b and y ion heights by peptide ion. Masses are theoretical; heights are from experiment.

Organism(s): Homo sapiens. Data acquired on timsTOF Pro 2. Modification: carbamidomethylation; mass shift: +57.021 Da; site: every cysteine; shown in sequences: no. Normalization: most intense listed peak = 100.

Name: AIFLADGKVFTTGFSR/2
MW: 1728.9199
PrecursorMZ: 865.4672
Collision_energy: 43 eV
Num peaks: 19
262.151 64 y2
332.197 100 b3
445.281 78 b4
466.241 11 y4
516.318 46 b5
567.289 91 y5
631.345 53 b6
668.336 26 y6
688.366 48 b7
815.405 82 y7
816.461 58 b8
914.473 82 y8
915.530 27 b9
1042.568 47 y9
1099.589 70 y10
1214.616 41 y11
1285.654 60 y12
1398.738 59 y13
1545.806 11 y14

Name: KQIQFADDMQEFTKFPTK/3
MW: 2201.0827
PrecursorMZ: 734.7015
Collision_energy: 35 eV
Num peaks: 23
345.213 56 y3
370.245 55 b3
473.735 66 b8^2
492.282 42 y4
498.303 57 b4
499.271 79 y8^2
563.301 86 y9^2
620.377 48 y5
628.821 12 y10^2
645.372 75 b5
716.409 46 b6
721.424 100 y6
831.436 26 b7
852.901 25 y14^2
868.493 23 y7
929.446 11 b15^2
946.463 54 b8
973.472 12 y16^2
997.535 11 y8
1037.501 51 y17^2
1077.503 25 b9
1125.594 62 y9
1334.604 41 b11

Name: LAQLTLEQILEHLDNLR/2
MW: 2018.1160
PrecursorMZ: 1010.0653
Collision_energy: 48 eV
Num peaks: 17
313.187 35 b3
402.246 85 y3
426.271 10 b4
517.273 27 y4
527.319 12 b5
630.357 27 y5
640.403 100 b6
767.416 69 y6
897.504 44 b8
1009.543 49 y8
1010.588 18 b9
1122.627 35 y9
1250.685 12 y10
1379.728 20 y11
1492.812 24 y12
1502.858 11 b13
1593.859 11 y13

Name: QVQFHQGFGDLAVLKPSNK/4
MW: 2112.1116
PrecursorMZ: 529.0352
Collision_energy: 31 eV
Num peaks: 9
223.124 93 y4^2
348.188 30 y3
413.204 8 b7^2
445.241 100 y4
573.336 10 y5
629.304 32 b11^2
686.420 19 y6
714.357 38 b13^2
969.609 44 y9

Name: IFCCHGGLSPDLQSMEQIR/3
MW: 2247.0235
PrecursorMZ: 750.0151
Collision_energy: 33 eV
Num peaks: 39
261.160 8 b2
288.203 10 y2
338.676 33 y5^2
382.192 9 y6^2
416.262 19 y3
421.190 9 b3
446.221 15 y7^2
473.207 10 b8^2
502.763 13 y8^2
516.723 46 b9^2
545.304 62 y4
565.250 14 b10^2
608.803 37 y10^2
622.763 35 b11^2
652.319 21 y11^2
676.345 42 y5
679.305 23 b12^2
718.280 8 b5
743.334 22 b13^2
763.377 100 y6
775.301 11 b6
786.850 13 b14^2
832.323 13 b7
834.412 8 y15^2
891.435 15 y7
916.892 9 b16^2
945.407 17 b8
980.921 15 b17^2
994.443 23 y17^2
1004.519 12 y8
1032.439 24 b9
1067.977 20 y18^2
1119.546 15 y9
1216.599 16 y10
1244.519 22 b11
1303.631 2 y11
1357.603 10 b12
1485.661 9 b13
1530.758 15 y14